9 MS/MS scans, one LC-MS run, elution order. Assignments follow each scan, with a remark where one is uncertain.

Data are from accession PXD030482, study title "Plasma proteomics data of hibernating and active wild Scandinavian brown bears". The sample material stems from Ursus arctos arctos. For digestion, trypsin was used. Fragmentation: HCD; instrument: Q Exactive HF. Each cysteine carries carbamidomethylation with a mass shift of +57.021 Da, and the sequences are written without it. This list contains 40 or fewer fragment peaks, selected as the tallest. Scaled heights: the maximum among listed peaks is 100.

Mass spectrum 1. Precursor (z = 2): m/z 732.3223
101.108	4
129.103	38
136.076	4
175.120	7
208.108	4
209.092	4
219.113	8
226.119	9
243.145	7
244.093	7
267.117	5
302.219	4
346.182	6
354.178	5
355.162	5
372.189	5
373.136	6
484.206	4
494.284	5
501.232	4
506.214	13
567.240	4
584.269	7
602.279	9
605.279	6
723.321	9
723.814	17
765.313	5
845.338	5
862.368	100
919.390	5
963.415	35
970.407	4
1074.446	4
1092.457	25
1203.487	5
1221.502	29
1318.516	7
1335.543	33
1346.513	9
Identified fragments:
mz,ion
175.120,y1 +R
346.182,y3 +GN
506.214,y4 +C
605.279,y5 +V
765.313,y6 +C
862.368,y7 +P
963.415,y8 +T
1092.457,y9 +E
1221.502,y10 +E
1335.543,y11 +N
243.145,b2 +KN
372.189,b3 +E
501.232,b4 +E
602.279,b5 +T
845.338,y7-NH3
1074.446,y9-H2O
1203.487,y10-H2O
1318.516,y11-NH3
226.119,b2-NH3
354.178,b3-H2O
355.162,b3-NH3
484.206,b4-NH3
584.269,b5-H2O
101.108,a1
723.321,p-H2O²⁺
723.814,p-NH3²⁺
244.093,int. NE
373.136,int. NEE
Possible peptides:
1. KNEETPCVCGNR	99%

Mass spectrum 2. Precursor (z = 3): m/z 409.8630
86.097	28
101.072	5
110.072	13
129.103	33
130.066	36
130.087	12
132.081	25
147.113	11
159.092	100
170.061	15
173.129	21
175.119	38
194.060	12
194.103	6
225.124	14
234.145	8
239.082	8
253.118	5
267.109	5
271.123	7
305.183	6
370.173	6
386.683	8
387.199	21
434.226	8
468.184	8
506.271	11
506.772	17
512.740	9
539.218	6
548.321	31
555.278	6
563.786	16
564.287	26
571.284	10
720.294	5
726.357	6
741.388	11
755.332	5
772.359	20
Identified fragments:
mz,ion
175.119,y1 +R
387.199,y3 +PD
194.103,y3²⁺
571.284,y5 +PS
370.173,y3-NH3
159.092,Imm-W
Possible peptides:
1. PTWGAGSPSPDR	25%

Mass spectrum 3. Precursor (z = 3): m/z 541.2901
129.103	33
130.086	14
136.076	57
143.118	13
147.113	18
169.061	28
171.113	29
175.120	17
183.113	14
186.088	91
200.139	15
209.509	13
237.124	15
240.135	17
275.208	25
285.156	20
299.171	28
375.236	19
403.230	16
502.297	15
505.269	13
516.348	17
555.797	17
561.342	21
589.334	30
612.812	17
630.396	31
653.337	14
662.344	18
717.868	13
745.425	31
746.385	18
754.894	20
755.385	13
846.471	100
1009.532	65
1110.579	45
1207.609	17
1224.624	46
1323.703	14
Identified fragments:
mz,ion
147.113,y1 +K
275.208,y2 +K
516.348,y4 +LQ
630.396,y5 +N
745.425,y6 +D
846.471,y7 +T
1009.532,y8 +Y
505.269,y8²⁺
1110.579,y9 +T
555.797,y9²⁺
1224.624,y10 +N
612.812,y10²⁺
1323.703,y11 +V
662.344,y11²⁺
754.894,y13²⁺ +GQ
171.113,b2 +IG
299.171,b3 +Q
129.103,y1-H2O
130.086,y1-NH3
1207.609,y10-NH3
653.337,y11-H2O²⁺
717.868,y12-NH3²⁺
746.385,y13-NH3²⁺
143.118,a2
186.088,int. GQ
285.156,int. GQV
136.076,Imm-Y
Possible peptides:
1. IGQVNTYTDNLQKK	99%

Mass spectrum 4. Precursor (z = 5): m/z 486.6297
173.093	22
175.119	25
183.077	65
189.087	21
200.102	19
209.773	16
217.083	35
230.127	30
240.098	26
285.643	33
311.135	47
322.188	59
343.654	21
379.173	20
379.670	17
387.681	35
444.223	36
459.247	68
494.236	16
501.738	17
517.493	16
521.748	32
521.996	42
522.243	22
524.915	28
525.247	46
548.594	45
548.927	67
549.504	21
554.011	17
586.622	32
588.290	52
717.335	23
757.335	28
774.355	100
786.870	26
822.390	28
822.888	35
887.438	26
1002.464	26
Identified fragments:
mz,ion
175.119,y1 +R
322.188,y2 +F
459.247,y3 +H
230.127,y3²⁺
588.290,y4 +E
717.335,y5 +E
774.355,y6 +G
387.681,y6²⁺
887.438,y7 +L
444.223,y7²⁺
1002.464,y8 +D
501.738,y8²⁺
786.870,y12²⁺
524.915,y12³⁺
822.390,y13²⁺ +A
548.594,y13³⁺
285.643,y4-H2O²⁺
757.335,y6-NH3
183.077,b2-H2O
311.135,b3-H2O
173.093,a2
189.087,int. SE-CO
200.102,int. AQ
217.083,int. SE
525.247,y12³⁺ M+1
548.927,y13³⁺ M+1
822.888,y13²⁺ M+1
Possible peptides:
1. EAQQSEIAHRYNDLGEEHFR	99%

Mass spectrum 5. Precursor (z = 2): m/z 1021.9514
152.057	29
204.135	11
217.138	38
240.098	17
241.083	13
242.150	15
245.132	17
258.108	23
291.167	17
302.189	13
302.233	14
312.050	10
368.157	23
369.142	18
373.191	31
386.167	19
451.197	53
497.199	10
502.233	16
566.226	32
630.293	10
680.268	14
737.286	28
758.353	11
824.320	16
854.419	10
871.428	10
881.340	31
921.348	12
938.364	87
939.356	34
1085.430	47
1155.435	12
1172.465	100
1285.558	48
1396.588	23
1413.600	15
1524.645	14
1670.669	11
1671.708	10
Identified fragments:
mz,ion
204.135,y2 +GK
291.167,y3 +S
451.197,y4 +C
566.226,y5 +D
680.268,y6 +N
737.286,y7 +G
824.320,y8 +S
881.340,y9 +G
938.364,y10 +G
1085.430,y11 +F
1172.465,y12 +S
1285.558,y13 +L
1413.600,y14 +Q
245.132,b2 +ML
373.191,b3 +Q
502.233,b4 +E
630.293,b5 +Q
758.353,b6 +Q
871.428,b7 +L
921.348,y10-NH3
1155.435,y12-NH3
1396.588,y14-NH3
1524.645,y15-NH3
854.419,b7-NH3
217.138,a2
240.098,int. QE-H2O
242.150,int. LQ
258.108,int. QE
368.157,int. QEQ-H2O
386.167,int. QEQ
Possible peptides:
1. MLQEQQLSFGGSGNDCSGK	99%

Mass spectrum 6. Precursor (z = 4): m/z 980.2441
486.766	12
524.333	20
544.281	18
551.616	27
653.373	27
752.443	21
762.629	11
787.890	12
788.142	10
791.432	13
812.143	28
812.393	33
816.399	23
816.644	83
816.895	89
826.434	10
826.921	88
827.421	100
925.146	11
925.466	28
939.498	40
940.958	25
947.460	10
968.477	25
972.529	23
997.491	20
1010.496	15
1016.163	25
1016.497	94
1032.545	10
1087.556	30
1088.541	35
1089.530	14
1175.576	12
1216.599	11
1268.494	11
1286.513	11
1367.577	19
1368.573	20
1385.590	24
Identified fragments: nothing assigned
Possible peptides: no confident match

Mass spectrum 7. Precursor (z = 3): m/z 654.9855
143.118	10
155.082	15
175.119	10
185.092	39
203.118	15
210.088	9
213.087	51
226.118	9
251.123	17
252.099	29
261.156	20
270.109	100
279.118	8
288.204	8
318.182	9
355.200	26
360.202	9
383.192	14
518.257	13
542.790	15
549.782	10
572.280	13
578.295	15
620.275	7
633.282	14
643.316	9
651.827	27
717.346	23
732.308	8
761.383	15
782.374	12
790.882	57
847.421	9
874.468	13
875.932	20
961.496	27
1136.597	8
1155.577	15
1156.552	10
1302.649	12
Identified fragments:
mz,ion
261.156,y2 +NK
518.257,y4 +EQ
633.282,y5 +D
761.383,y6 +K
874.468,y7 +L
961.496,y8 +S
549.782,y9²⁺ +H
1155.577,y10 +G
578.295,y10²⁺
1302.649,y11 +F
651.827,y11²⁺
717.346,y12²⁺ +M
790.882,y13²⁺ +F
847.421,y14²⁺ +I
875.932,y15²⁺ +G
213.087,b2 +DP
270.109,b3 +G
383.192,b4 +I
643.316,y11-NH3²⁺
782.374,y13-NH3²⁺
252.099,b3-H2O
185.092,a2
355.200,a4
155.082,int. PG
251.123,int. FM-CO
279.118,int. FM
318.182,int. GIF
Possible peptides:
1. DPGIFMFGHSLKDEQNK	99%

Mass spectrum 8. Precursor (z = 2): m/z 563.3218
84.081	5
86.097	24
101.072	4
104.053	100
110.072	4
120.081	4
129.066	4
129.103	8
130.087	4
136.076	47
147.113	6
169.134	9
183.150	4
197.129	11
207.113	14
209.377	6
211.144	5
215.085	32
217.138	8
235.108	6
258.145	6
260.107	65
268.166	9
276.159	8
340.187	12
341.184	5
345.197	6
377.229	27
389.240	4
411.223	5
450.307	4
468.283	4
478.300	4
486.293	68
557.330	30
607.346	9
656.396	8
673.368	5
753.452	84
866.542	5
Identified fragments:
mz,ion
147.113,y1 +K
276.159,y2 +E
389.240,y3 +L
486.293,y4 +P
557.330,y5 +A
656.396,y6 +V
753.452,y7 +P
377.229,y7²⁺
866.542,y8 +L
129.066,b2 +GA
260.107,b3 +M
129.103,y1-H2O
130.087,y1-NH3
258.145,y2-H2O
468.283,y4-H2O
101.072,a2
169.134,int. PV-CO
183.150,int. LP-CO
197.129,int. PV
211.144,int. LP
268.166,int. PVA
340.187,int. PLE
411.223,int. APLE
478.300,int. PVAPL
607.346,int. PVAPLE
84.081,Imm-K-NH3
86.097,Imm-L/I
104.053,Imm-M
Possible peptides:
1. GAMLPVAPLEK	99%

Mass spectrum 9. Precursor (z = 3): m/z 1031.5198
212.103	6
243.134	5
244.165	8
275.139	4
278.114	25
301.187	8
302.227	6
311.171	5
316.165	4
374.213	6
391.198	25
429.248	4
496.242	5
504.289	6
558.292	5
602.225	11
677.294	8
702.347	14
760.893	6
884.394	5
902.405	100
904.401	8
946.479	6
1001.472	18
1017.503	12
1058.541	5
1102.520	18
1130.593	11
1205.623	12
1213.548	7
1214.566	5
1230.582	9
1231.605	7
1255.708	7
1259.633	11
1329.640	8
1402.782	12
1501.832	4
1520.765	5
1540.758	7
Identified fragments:
mz,ion
244.165,y2 +PK
301.187,y3 +G
677.294,y6 +TCD
902.405,y8 +PQ
1001.472,y9 +V
1102.520,y10 +T
1230.582,y11 +Q
1329.640,y12 +V
1017.503,y18²⁺
278.114,b2 +YN
391.198,b3 +I
504.289,b4 +L
1058.541,b9
1205.623,b10 +F
1520.765,b13 +PFA
760.893,b13²⁺
884.394,y8-H2O
1213.548,y11-NH3
243.134,int. LE
316.165,int. PFA
429.248,int. PFAL
558.292,int. PFALE
602.225,int. PQTCD
702.347,int. PEKAEF
Possible peptides:
1. YNILPEKAEFPFALEVQTVPQTCDGPK isolated at M+1	90%